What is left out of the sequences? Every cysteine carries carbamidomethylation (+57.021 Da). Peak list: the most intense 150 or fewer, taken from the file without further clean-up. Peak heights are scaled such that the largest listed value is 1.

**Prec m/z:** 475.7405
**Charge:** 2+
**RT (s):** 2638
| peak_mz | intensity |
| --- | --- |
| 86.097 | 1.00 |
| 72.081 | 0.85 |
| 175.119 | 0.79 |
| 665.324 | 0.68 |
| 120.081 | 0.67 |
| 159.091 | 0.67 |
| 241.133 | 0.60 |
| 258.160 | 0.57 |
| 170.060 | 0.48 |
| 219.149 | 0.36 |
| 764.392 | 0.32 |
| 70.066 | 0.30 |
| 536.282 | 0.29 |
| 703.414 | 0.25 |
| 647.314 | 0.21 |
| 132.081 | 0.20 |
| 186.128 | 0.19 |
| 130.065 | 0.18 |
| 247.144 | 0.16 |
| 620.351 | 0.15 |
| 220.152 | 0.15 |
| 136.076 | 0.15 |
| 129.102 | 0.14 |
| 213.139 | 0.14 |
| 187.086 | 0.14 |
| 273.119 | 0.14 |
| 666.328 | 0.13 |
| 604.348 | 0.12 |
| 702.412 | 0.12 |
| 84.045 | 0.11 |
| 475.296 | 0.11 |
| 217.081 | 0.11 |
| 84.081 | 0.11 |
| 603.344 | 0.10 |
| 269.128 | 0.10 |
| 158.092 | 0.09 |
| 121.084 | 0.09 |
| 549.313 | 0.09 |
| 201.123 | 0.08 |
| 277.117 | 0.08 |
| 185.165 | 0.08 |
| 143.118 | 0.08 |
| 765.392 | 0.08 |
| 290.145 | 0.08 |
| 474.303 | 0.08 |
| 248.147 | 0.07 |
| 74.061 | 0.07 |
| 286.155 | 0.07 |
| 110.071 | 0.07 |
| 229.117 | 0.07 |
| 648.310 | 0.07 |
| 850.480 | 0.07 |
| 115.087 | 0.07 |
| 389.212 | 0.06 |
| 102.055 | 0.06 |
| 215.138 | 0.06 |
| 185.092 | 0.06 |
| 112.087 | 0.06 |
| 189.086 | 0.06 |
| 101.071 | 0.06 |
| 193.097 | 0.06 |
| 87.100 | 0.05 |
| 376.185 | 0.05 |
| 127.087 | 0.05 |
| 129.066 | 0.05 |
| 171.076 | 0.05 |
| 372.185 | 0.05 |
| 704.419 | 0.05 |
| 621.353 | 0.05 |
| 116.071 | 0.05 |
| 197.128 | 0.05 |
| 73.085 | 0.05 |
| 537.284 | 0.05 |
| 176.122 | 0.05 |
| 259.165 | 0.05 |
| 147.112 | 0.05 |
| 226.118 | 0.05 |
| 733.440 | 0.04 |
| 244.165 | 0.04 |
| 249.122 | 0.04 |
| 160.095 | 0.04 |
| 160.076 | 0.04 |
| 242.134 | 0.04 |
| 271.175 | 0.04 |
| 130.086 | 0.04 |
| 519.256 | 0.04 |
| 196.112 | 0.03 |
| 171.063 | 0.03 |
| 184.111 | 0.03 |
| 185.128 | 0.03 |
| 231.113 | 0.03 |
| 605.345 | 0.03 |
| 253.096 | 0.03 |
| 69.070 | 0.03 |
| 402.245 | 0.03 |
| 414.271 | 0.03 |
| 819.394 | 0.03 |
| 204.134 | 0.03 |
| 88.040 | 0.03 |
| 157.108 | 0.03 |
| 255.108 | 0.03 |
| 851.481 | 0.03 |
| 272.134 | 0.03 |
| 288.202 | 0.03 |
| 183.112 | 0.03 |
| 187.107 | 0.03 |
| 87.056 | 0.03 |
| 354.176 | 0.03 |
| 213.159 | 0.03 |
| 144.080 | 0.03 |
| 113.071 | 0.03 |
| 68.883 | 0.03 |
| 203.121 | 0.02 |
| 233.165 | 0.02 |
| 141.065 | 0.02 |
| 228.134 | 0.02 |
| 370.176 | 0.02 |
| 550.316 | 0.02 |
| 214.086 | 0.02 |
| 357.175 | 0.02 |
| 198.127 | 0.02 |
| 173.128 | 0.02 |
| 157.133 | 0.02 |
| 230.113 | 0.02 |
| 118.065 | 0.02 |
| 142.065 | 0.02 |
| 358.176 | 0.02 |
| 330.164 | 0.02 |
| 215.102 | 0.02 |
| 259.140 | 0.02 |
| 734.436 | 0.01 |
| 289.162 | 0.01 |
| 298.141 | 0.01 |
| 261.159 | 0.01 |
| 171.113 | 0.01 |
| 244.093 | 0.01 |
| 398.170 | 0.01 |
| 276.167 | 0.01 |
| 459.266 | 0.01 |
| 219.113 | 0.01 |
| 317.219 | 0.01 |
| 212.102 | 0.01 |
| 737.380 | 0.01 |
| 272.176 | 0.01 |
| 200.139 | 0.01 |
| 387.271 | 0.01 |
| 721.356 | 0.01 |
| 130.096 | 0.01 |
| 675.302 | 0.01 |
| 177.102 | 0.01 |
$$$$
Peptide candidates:
- WVEFVDR: 99%
Mods: none
Formula: C45H63N11O12
Monoisotopic mass: 949.4658 Da
Matched intensity: 45%
Source protein: Uncharacterized protein (PTTT1_LOCUS6283, A0A8J9X0Y9)
Position in protein: 248-254
Organism: Phaeodactylum tricornutum
Measured neutral mass: 949.466 Da
Fragment matches: {"72.081": "immonium V", "73.085": "immonium V 13C", "84.045": "immonium E-H2O", "88.040": "immonium D", "102.055": "immonium E", "112.087": "immonium R-NH3", "120.081": "immonium F", "121.084": "immonium F 13C", "157.108": "y1-H2O", "158.092": "y1-NH3", "159.091": "immonium W", "160.095": "immonium W 13C", "175.119": "y1", "176.122": "y1 13C", "187.107": "internal-VD-CO", "201.123": "internal-VE-CO", "215.102": "internal-VD", "229.117": "internal-VE", "249.122": "internal-EF-CO", "258.160": "a2", "259.165": "a2 13C", "272.134": "y2-H2O", "273.119": "y2-NH3", "277.117": "internal-EF", "286.155": "b2", "290.145": "y2", "358.176": "internal-VEF-H2O", "372.185": "y3-NH3", "376.185": "internal-VEF", "389.212": "y3", "519.256": "y4-NH3", "536.282": "y4", "537.284": "y4 13C", "647.314": "y5-H2O", "665.324": "y5", "666.328": "y5 13C", "764.392": "y6", "765.392": "y6 13C"}
Probably mixed in: VFVESVLR, 2+, precursor 474.78. Ions: b2 247.144, y2 288.202, y3 387.271, y4 474.303, y5 603.344, y6 702.412

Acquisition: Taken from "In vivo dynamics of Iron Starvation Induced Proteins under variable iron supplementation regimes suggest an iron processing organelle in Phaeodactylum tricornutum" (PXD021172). Derived from Phaeodactylum tricornutum. The sample: material: cells. Enzyme used for proteolysis: trypsin. Note that the instrument was Q Exactive Plus.